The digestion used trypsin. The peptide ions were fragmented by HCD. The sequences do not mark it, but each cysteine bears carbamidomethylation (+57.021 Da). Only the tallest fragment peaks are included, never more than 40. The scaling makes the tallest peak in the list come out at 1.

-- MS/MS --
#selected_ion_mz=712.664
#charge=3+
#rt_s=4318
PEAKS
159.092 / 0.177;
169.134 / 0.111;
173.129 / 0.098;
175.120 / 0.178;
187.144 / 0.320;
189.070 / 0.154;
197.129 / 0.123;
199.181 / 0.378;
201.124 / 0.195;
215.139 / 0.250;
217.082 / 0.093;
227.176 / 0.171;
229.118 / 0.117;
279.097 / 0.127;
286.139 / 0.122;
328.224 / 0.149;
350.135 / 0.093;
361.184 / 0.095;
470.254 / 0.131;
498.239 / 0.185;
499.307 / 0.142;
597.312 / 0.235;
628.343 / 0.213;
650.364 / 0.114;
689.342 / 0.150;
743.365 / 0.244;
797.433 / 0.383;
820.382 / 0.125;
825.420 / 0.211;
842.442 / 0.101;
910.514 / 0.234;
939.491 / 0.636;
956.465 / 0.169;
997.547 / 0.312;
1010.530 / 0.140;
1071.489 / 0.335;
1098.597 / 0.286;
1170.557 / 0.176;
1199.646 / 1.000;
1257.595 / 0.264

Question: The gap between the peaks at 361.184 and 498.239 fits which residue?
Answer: The difference is 137.055, which corresponds to histidine (H), residue mass 137.059.

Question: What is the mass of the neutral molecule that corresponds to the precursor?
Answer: Multiplying (m/z − 1.00728) by 3 gives a neutral mass of 2134.970 Da.

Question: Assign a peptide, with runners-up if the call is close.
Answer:
#1 MGIDAYDLSVDMLDVHADR (0.99)

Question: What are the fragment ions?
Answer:
mz,ion
175.120,y1
361.184,y3
498.239,y4
597.312,y5
825.420,y7
956.465,y8
1071.489,y9
1170.557,y10
1257.595,y11
743.365,y13^2+
189.070,b2
286.139,int GID
350.135,int DAY